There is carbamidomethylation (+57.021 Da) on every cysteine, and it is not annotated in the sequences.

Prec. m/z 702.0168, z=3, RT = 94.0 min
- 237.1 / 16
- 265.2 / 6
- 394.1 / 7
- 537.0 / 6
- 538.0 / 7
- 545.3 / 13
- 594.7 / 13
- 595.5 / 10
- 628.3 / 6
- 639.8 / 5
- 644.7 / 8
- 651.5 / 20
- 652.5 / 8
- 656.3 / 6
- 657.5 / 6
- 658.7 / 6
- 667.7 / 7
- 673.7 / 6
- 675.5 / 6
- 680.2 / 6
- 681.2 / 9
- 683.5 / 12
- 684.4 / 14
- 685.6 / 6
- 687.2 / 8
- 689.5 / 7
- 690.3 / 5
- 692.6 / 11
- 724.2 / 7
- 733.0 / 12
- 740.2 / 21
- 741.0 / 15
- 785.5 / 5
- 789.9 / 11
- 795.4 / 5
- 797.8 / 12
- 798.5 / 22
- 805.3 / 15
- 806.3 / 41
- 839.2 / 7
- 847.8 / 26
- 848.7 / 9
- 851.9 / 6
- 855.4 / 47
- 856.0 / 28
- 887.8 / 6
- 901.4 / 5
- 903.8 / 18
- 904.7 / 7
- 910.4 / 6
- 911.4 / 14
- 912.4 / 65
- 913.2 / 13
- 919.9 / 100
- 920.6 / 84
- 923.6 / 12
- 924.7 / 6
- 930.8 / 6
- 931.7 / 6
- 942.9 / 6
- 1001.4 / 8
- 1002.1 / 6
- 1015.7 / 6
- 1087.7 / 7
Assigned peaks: y8 = 923.6, y9++ +R[Label:13C(6)15N(4)] = 545.3, y10++ +V = 594.7, y11++ +I = 651.5, y12++ +Y = 733.0, y13++ +M[Oxidation] = 806.3, y14++ +V = 856.0, y15++ +E = 920.6, y16++ +Y = 1002.1, b2 +TY = 265.2, b3 +E = 394.1, b10++ = 639.8, a2 = 237.1, y8 iso1 = 924.7
Peptide: TYEVM[Oxidation]YIVR[Label:13C(6)15N(4)]PNIEEDAK[Label:13C(6)15N(2)]
Posterior probability: 99%
Modifications: oxidation on M5, a heavy SILAC label on R9 and a heavy SILAC label on K17
Chemical formula: C80[13C]12H144N16[15N]6O31S
Calculated monoisotopic mass: 2103.0313 Da
Mass error: -1.3 ppm
Bonds covered: 10 of 16
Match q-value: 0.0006
Species: Staphylococcus aureus

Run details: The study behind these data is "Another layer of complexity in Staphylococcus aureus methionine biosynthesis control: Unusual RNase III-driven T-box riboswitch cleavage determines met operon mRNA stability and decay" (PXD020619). Biological source: Staphylococcus aureus subsp. aureus str. Newman. The peptides result from digestion with trypsin. Precursor fragmentation: CID. Fragment m/z values are accurate only to about 0.5.